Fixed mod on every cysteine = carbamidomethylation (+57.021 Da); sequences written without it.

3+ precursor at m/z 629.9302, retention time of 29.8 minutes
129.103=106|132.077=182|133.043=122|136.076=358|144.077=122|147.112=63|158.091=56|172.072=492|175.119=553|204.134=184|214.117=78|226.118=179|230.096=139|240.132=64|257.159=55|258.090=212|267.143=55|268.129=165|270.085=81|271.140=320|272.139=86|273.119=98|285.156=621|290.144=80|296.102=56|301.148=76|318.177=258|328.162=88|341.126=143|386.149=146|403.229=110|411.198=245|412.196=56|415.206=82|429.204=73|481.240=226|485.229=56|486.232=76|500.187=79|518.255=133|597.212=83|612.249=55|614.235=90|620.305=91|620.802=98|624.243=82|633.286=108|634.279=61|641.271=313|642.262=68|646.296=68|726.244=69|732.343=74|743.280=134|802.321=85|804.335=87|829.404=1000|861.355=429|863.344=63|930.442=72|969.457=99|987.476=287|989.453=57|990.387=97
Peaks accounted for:
m/z 129.103: y1-H2O
m/z 133.043: immonium C(cam)
m/z 136.076: immonium Y
m/z 144.077: a2
m/z 147.112: y1
m/z 172.072: b2
m/z 204.134: y2
m/z 257.159: a3
m/z 267.143: b3-H2O
m/z 268.129: b3-NH3
m/z 285.156: b3
m/z 301.148: y3-NH3
m/z 318.177: y3
m/z 386.149: internal-PCQ
m/z 481.240: y4
m/z 641.271: y5
m/z 743.280: internal-PCQN[Deamidated]NQ
m/z 802.321: y13++
m/z 804.335: y6
m/z 861.355: y7
Putative peptide: NGLPCQN[Deamidated]NQGYCYNGK
Match confidence: 0.35
Runners-up: NGLPCQNN[Deamidated]QGYCYNGK (prob. 0.30); NGLPCQNNQ[Deamidated]GYCYNGK (prob. 0.20); NGLPCQ[Deamidated]NNQGYCYNGK (prob. 0.10)

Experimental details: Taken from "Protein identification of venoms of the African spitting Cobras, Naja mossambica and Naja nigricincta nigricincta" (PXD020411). Species in the dataset: Naja mossambica and Naja nigricincta nigricincta. The sample: material: venom; extract: unstained SDS-PAGE, in-gel trypsin digestion; method: DDA re-run with precursor exclusion list. Enzymatic digestion was performed using trypsin.